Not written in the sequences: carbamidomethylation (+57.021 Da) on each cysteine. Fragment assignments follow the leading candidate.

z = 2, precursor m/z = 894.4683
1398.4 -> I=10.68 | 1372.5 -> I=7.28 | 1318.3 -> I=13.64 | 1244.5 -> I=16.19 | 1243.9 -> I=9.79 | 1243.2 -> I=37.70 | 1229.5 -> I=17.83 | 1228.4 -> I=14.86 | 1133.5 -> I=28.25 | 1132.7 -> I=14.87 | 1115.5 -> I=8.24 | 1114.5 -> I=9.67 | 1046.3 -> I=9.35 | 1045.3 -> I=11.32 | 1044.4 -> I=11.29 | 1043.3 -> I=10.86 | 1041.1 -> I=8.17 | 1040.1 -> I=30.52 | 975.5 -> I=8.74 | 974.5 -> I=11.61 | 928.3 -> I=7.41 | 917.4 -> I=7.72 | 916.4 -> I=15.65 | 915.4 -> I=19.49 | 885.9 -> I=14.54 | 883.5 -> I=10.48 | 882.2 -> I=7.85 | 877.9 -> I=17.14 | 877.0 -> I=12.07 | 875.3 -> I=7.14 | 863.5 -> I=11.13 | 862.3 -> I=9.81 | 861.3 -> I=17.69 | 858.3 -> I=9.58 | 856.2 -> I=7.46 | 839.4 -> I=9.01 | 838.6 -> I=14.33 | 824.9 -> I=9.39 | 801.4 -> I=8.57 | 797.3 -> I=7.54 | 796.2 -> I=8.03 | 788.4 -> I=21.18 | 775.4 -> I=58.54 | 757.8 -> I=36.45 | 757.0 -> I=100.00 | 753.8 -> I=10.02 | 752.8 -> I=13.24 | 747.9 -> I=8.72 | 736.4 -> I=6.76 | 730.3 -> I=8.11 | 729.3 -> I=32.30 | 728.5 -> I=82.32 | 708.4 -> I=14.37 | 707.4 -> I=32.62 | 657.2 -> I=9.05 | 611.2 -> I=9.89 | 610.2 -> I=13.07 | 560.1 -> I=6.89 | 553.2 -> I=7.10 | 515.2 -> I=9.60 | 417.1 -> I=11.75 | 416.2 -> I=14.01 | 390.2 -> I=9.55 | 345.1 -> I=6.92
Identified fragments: y9 at 915.4; y12 at 1228.4; y4 at 416.2; y10 at 1043.3; y11 at 1114.5; y5 at 515.2; y8 at 858.3; b6-NH3 at 657.2; y15++ at 801.4; y11 M+1 at 1115.5; b8-NH3 at 856.2; b13 at 1372.5; y3 at 345.1; b5 at 560.1
Proposed peptide: GEFLINAQGEDVVAGIR
Chance of being right: 0.99
Mods: none | Elemental formula: C78H126N22O26 | Calculated mass: 1786.9214 Da | Cleavages seen: 9 of 16 | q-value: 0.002 | Order not shown by the fragments: G1-E2, F3-I5, E10-V12, G15-R17

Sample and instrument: Digestion: trypsin. Fragmentation | CID. Fragments were measured at unit resolution, so match them within 0.5 m/z.